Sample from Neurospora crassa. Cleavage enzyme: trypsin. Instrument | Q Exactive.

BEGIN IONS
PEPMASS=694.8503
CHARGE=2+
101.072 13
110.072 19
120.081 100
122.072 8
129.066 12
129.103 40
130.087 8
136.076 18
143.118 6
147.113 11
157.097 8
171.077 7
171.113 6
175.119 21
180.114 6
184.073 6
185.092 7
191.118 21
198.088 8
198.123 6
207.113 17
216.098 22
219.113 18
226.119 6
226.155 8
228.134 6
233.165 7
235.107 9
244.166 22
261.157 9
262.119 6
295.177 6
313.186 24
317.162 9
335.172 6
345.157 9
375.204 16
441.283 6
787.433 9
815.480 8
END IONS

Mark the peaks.
147.113 (y1), 244.166 (y2), 129.066 (b2), 216.098 (b3), 129.103 (y1-H2O), 130.087 (y1-NH3), 226.155 (y2-H2O), 313.186 (y3-H3PO4), 441.283 (y4-H3PO4), 815.480 (y7-H3PO4), 198.088 (b3-H2O), 345.157 (b4-H2O), 101.072 (a2), 207.113 (int(SF-CO)), 228.134 (int(LN)), 235.107 (int(SF)), 262.119 (int(NF)), 375.204 (int(FLN)), 120.081 (immonium F)

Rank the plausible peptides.
1. GASFLNFLKS(+79.97)PK, probability 99%

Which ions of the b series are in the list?
b2 and b3.

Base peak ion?
The m/z 120.081 peak is immonium F, meaning the immonium ion of phenylalanine.

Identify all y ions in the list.
y1 and y2.

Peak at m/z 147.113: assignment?
The ion observed at m/z 147.113 is y1. It represents the last residue (K), charge 1+.